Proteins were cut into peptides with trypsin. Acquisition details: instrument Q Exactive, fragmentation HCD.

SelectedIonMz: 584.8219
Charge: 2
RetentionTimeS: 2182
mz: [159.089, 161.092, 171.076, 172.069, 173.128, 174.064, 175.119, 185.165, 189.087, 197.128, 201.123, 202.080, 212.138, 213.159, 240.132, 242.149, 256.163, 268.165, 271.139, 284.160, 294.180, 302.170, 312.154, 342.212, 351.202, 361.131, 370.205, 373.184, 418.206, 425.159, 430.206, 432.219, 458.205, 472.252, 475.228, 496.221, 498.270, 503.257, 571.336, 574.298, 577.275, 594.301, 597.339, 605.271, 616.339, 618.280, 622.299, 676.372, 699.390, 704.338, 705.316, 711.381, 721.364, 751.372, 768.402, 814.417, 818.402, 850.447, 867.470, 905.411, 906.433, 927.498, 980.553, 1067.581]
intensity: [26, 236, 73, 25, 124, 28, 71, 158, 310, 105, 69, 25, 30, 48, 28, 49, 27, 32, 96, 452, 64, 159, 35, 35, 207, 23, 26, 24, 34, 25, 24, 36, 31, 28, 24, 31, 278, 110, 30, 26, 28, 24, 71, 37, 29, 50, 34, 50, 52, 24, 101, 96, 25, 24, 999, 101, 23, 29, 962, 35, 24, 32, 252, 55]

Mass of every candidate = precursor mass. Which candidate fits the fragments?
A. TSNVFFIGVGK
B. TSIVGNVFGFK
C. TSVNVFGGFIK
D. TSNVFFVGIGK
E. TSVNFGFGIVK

(B)
b and y ions matched: 3 for A, 11 for B, 3 for C, 3 for D and 3 for E.

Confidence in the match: 99%
Fragment matches:
161.092 → a2
171.076 → b2-H2O
172.069 → internal GN
173.128 → internal SI-CO
185.165 → internal IV-CO
189.087 → b2
201.123 → internal SI
213.159 → internal IV
271.139 → internal VGN
284.160 → b3-H2O
294.180 → y2
302.170 → b3
351.202 → y3
370.205 → internal VGNV
418.206 → internal GNVF
498.270 → y4
597.339 → y5
711.381 → y6
751.372 → y7-NH3
768.402 → y7
850.447 → y8-NH3
867.470 → y8
980.553 → y9
1067.581 → y10